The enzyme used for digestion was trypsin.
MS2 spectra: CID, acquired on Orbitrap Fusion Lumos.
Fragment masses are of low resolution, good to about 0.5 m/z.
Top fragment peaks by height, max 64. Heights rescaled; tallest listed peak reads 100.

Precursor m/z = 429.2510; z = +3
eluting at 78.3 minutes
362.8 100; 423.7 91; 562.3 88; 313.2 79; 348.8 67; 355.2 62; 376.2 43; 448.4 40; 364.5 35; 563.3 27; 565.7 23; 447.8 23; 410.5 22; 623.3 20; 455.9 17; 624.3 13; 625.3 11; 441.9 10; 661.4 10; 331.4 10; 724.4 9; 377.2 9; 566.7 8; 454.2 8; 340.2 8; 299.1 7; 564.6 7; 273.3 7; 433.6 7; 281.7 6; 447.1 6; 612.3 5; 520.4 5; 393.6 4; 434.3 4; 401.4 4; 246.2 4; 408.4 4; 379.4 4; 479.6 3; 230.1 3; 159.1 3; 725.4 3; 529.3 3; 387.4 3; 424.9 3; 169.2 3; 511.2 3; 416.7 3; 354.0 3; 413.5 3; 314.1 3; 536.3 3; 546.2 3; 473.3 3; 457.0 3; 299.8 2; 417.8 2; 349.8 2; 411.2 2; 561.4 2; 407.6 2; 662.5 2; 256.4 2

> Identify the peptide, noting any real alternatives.
(+229.16)-SHGNVWK(+229.16) (95%)

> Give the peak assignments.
{"imm. W": 159.1, "b4++": 313.2, "y3++": 331.4, "b5++": 362.8, "y1": 376.2, "y1 M+1": 377.2, "y5++": 416.7, "b2": 454.2, "b6++": 455.9, "b3": 511.2, "y2": 562.3, "y2 M+1": 563.3, "y3": 661.4, "y3 M+1": 662.5, "b5": 724.4, "b5 M+1": 725.4}

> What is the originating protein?
Cytochrome P450 2C13, male-specific (Cyp2c13, P20814), residues 115 to 121.